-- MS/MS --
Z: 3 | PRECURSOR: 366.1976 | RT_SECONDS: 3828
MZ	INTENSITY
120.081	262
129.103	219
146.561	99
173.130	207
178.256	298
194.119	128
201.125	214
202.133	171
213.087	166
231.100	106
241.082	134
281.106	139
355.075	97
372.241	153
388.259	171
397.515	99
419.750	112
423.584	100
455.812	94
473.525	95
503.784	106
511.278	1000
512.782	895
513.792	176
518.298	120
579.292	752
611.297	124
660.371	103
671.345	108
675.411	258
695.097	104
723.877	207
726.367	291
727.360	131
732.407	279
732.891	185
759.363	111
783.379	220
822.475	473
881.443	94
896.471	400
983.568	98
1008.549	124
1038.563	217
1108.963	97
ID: EEFRFGIKA - 99%
Modified residues: none
Elemental formula: C51H77N13O14
Monoisotopic mass: 1095.5713 Da
Mass error: -0.3 ppm
Intensity explained: 49%
Bond coverage: 7 of 8
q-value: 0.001
Protein match: HAUS augmin-like complex subunit 1 (HAUS1, Q96CS2)
Position in protein: 190-198
Identified fragments:
y4	388.259
y7 2+	419.750
z2	202.133
z4	372.241
z6	675.411
z7	822.475
c4	579.292
c5	726.367
c6	783.379
c7	896.471
c8 2+	512.782
y2-NH3	201.125
y5-NH3	518.298
b2-H2O	241.082
a2	231.100
Imm-F	120.081

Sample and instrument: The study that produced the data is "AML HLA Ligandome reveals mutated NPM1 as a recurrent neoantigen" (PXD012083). The sample comes from Homo sapiens. The sample: clinical group: acute myeloid leukemia; extract: HLA-bound peptides (immunoprecipitation). Was there a digestion step? No, the peptides were measured without protease treatment. The fragmentation method was EThcD.